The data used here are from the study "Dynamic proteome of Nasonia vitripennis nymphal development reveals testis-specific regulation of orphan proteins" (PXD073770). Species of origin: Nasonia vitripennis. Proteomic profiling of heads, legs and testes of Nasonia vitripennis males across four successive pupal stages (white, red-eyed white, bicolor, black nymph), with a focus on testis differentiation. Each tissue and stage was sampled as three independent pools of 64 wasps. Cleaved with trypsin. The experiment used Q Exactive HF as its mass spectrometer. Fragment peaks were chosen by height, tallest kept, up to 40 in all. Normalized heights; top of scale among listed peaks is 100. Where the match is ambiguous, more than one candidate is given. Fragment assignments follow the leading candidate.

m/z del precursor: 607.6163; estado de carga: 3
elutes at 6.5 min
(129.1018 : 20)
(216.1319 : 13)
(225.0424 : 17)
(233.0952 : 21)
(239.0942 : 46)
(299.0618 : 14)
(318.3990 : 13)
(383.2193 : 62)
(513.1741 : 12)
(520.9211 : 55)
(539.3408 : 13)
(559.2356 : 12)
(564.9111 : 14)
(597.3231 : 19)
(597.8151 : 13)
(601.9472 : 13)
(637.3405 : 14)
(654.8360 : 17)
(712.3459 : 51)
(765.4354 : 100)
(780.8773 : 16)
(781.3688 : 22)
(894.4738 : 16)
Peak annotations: y4 = 539.3408; y6 +PE = 765.4354; y6^2+ = 383.2193; y7 +E = 894.4738; y10^2+ +GKN = 597.3231; y11^2+ +D = 654.8360; y12^2+ +D = 712.3459; y13^2+ +H = 780.8773; y13^3+ = 520.9211; b4 = 513.1741; y1-18 = 129.1018; a2 = 233.0952; parent-17^3+ = 601.9472
Putative IDs:
1. MEHDDGKNEPEHVRK, 0.99
Precursor error: -0.0 ppm; Explained intensity: 70%; From protein: RRM domain-containing protein (100123675, A0A7M7PZM6); Position in protein: 4-18; Observed mass: 1819.827 Da; Order not shown by the fragments: M1-E2, G6-N8, P10-E11, H12-K15